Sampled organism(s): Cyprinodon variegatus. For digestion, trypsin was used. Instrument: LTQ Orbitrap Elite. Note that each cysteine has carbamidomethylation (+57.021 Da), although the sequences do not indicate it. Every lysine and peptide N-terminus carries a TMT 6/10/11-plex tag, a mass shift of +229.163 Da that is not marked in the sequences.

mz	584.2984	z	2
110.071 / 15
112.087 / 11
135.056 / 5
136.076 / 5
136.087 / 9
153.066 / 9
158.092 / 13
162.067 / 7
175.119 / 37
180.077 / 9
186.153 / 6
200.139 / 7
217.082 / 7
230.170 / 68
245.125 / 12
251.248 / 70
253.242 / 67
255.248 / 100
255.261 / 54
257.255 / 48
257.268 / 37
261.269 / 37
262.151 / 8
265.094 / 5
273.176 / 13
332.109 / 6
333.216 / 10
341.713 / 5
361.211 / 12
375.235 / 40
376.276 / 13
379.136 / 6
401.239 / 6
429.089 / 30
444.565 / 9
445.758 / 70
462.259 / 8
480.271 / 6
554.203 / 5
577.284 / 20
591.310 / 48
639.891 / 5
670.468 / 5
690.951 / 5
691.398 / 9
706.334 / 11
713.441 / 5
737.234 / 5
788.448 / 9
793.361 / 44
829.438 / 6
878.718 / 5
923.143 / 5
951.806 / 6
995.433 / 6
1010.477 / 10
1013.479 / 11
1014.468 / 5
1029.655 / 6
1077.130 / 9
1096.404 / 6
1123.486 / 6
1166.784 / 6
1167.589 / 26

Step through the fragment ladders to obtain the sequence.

Converting the precursor at m/z 584.2984 (2+) to neutral mass gives 1166.582 Da.

In the y series, reading runs from the C-terminus and begins at water plus a proton (19.018):
y1 175.119: +156.101 = R
y2 262.151: +87.032 = S
y3 375.235: +113.084 = L/I
y5 591.310: +216.075 = a gap, perhaps D + T, or E + S
y6 706.334: +115.024 = tentatively D
Taking the last y ion from MH+ leaves 461.26 = a gap, perhaps M + T, after taking off the terminal +229.16

b ions read from the N-terminal end; the starting point is a proton (1.007):
b1 361.211: +360.204 = M with the terminal +229.16
b2 462.259: +101.048 = T
b3 577.284: +115.025 = tentatively D
b5 793.361: +216.077 = a gap, perhaps D + T, or E + S
From the final b ion to the whole peptide (MH+ minus water): 356.22 = a gap that this step does not resolve

The steps fix MT{115.025}{216.077}LSR, where a mass stands for residues that they leave open. Read L as L or I.

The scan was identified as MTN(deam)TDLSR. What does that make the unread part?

N(deam) accounts for the 115.025 gap (calc. 115.027).
TD accounts for the 216.077 gap (calc. 216.075).
The whole peptide comes to 1166.580 Da, against 1166.582 measured.

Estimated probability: 99%
Ions assigned: 175.119 y1 +R, 262.151 y2 +S, 375.235 y3 +L, 591.310 y5 +TD, 706.334 y6 +N(deam), 361.211 b1 +M, 462.259 b2 +T, 577.284 b3 +N(deam), 793.361 b5 +TD, 158.092 y1-NH3, 245.125 y2-NH3, 333.216 a1, 1167.589 parent, 332.109 internal-N(deam)TD, 112.087 immonium R-NH3, 230.170 whole tag